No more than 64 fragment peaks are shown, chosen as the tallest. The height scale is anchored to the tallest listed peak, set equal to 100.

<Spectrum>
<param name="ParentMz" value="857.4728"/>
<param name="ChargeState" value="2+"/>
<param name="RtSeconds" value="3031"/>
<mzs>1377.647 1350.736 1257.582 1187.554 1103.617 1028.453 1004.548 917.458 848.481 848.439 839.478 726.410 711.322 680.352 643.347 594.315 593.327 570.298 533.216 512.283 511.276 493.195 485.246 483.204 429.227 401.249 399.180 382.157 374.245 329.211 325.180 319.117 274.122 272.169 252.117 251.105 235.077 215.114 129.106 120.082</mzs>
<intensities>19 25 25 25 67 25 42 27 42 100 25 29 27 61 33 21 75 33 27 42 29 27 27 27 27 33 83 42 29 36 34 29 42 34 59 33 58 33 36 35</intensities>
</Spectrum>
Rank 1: NHFLVVGVPASPYSVK
P(correct): 90%
Next best: none found
Modifications: none
Molecular formula: C81H124N20O21
Calculated monoisotopic mass: 1712.9250 Da
Share of listed intensity explained: 37%
Cleavages seen: 6 of 15
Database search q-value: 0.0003
Taxon: Mus musculus
Measured neutral mass: 1712.931 Da
Order not shown by the fragments: N1-F3, L4-V5, G7-V8, P9-A10, P12-K16
Fragment ions: imm. F = 120.082, b3-NH3+ = 382.157, b3+ = 399.180, y5+ = 593.327, b5-NH3+ = 594.315, y6+ = 680.352, y8+ = 848.439, p-H2O++ = 848.481, y10+ = 1004.548, y11+ = 1103.617

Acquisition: Derived from Mus musculus. Conditions of this sample: material: testis; genotype: PRSS37-EGFP knock-in heterozygous; extract: anti-GFP immunoprecipitation. The proteins underwent trypsin digestion. Instrument: TripleTOF 5600.